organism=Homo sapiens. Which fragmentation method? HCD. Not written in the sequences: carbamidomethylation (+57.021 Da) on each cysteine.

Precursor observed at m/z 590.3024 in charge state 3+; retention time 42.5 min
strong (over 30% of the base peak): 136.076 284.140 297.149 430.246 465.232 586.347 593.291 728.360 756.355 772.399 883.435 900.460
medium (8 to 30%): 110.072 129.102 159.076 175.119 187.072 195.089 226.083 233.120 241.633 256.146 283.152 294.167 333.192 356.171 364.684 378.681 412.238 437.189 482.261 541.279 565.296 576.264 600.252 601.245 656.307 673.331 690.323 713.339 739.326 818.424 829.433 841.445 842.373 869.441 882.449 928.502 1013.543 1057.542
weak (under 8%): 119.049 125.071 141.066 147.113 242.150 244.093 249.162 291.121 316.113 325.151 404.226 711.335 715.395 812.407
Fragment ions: 110.07 [immonium H]; 129.10 [y1-H2O]; 136.08 [immonium Y]; 147.11 [y1]; 195.09 [int HG]; 226.08 [int NE-H2O]; 233.12 [b4++]; 242.15 [int IQ]; 244.09 [int NE]; 256.15 [int PW-CO]; 284.14 [int PW]; 294.17 [b2]; 297.15 [b5++]; 333.19 [y2]; 378.68 [b6++]; 412.24 [y3-H2O]; 430.25 [y3]; 437.19 [int HGNQ]; 465.23 [b4]; 541.28 [y4-H2O]; 565.30 [a5]; 576.26 [b5-NH3]; 593.29 [b5]; 656.31 [y5-NH3]; 673.33 [y5]; 728.36 [a6]; 739.33 [b6-NH3]; 756.36 [b6]; 772.40 [y6]; 841.45 [a7]; 869.44 [b7]; 882.45 [y7-H2O]; 883.44 [y7-NH3]; 900.46 [y7]; 1013.54 [y8]
Rank 1: RHGNQYIQVNEPWK, 99%
Molecular formula: C79H117N25O22 | Calculated monoisotopic mass: 1767.8805 Da | Precursor mass error: +2.8 ppm | Share of listed intensity explained: 71% | From protein: Methionine--tRNA ligase, cytoplasmic (MARS1, P56192) | Position in protein: 713-726 | Protein's organism: Homo sapiens | Observed mass: 1767.885 Da